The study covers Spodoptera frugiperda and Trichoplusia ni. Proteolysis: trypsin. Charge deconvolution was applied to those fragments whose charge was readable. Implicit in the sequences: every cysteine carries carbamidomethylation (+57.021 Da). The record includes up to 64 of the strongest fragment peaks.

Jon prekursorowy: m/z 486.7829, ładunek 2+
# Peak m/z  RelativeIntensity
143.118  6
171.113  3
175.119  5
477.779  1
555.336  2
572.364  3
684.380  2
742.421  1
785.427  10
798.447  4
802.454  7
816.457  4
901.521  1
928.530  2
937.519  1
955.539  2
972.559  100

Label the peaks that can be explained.
mz,ion
143.12,a2
171.11,b2
175.12,y1
477.78,parent-H2O++
555.34,y4-NH3
572.36,y4
684.38,y5-NH3
785.43,y6-NH3
798.45,b7
802.45,y6
901.52,y7
972.56,parent

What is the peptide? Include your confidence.
AVTEQLRR
P(correct): 99%

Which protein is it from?
E3 UFM1-protein ligase 1 homolog (SFRICE_013992, A0A2H1VZ84, Spodoptera frugiperda), residues 862 to 869; number of other genes with the same peptide: 2.

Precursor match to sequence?
Theory gives m/z 486.7829; the error is then 0.0 ppm.

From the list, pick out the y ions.
y1, y4, y6 and y7.

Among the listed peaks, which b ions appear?
b2 and b7.